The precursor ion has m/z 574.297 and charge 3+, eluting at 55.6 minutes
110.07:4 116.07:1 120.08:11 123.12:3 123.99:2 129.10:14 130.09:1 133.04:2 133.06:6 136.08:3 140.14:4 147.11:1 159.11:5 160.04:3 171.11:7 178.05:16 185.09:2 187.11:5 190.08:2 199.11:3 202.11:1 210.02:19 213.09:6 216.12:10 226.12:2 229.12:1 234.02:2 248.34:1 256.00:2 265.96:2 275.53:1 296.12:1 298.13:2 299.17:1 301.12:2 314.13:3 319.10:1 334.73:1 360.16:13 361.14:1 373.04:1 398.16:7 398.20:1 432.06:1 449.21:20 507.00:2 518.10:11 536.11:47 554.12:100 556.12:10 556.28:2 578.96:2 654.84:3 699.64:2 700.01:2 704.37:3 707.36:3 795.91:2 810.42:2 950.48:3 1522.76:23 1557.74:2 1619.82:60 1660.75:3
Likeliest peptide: TPDVSSALDKLKEFGN [firm]
Molecular formula: C75H121N19O27
Cleavages seen: 6 of 15
Residues whose order the peaks leave open: S5-F14
Fragment matches:
120.08	F immonium
133.06	y1+
171.11	a2+
190.08	y2+
199.11	b2+
296.12	b3-H2O+
314.13	b3+
654.84	y12++
704.37	y13++
810.42	y15++
1522.76	y14+
1619.82	y15+

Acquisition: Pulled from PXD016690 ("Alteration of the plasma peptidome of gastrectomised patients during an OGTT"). Organism(s): Homo sapiens. Conditions of this sample: material: blood plasma; extract: acetonitrile precipitation and HLB solid-phase extraction (peptides). Digestion: none; peptides measured without protease treatment. Instrument used: Q Exactive.